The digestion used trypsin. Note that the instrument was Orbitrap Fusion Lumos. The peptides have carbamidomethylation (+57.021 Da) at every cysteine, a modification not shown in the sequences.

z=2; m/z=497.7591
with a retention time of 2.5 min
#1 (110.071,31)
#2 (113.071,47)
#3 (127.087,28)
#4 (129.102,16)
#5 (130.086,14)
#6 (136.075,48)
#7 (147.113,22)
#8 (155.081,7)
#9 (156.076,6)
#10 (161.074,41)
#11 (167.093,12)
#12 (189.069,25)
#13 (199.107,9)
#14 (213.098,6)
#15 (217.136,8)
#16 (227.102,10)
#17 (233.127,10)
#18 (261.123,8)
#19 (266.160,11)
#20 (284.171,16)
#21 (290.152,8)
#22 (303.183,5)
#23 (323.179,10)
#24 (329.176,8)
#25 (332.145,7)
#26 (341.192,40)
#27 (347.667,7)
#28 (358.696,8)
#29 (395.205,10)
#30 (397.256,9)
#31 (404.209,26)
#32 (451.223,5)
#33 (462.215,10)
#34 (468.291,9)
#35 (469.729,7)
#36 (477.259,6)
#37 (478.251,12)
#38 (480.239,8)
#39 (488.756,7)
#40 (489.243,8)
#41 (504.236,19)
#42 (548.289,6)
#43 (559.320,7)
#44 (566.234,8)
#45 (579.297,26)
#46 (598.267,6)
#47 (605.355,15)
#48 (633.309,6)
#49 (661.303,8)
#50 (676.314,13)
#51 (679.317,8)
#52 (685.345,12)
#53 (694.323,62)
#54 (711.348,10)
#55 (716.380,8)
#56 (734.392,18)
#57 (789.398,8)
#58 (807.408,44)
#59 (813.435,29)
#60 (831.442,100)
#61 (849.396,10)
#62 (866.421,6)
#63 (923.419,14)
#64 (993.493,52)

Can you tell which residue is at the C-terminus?
That is lysine (K).

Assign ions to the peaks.
147.11 [y1], 284.17 [y2], 397.26 [y3], 468.29 [y4], 605.36 [y5], 303.18 [y5^2], 734.39 [y6], 831.44 [y7], 261.12 [b2], 598.27 [b5], 711.35 [b6], 129.10 [y1-18], 130.09 [y1-17], 266.16 [y2-18], 716.38 [y6-18], 358.70 [y6-18^2], 813.44 [y7-18], 233.13 [a2], 488.76 [prec-18^2], 489.24 [prec-17^2], 685.35 [int PEHAIH], 110.07 [H immonium], 136.08 [Y immonium]

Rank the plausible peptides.
1. YPEHAIHK - confident, 99%

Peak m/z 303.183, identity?
m/z 303.183 represents y5^2, namely the last 5 residues (HAIHK), charge 2+.

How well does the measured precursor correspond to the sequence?
By calculation the m/z is 497.7589, which means an error of +0.4 ppm.